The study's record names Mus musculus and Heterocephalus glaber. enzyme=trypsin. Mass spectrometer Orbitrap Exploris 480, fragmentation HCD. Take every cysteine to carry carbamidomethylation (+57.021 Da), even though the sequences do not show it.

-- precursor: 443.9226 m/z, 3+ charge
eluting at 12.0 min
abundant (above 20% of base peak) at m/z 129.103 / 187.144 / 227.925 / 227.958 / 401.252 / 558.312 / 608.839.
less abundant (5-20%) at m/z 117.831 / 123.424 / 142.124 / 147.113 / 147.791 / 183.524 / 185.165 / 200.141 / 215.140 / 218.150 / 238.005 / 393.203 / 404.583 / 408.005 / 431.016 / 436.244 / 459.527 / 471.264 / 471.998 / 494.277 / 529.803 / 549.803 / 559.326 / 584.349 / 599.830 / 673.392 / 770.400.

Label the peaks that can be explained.
129.103 = y1-H2O; 147.113 = y1; 187.144 = a2; 200.141 = y2-H2O; 215.140 = b2; 218.150 = y2; 401.252 = y7 2+; 494.277 = y9 2+; 529.803 = y10 2+; 549.803 = y11-NH3 2+; 558.312 = y11 2+; 599.830 = y12-H2O 2+; 608.839 = y12 2+; 673.392 = y6

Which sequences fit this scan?
LTGAADKRGEIAK, near certain

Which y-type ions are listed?
y1, y2, y6, y7, y9, y10, y11 and y12.

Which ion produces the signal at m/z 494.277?
The signal at m/z 494.277 corresponds to y9 2+, namely the last 9 residues (ADKRGEIAK), charge 2+.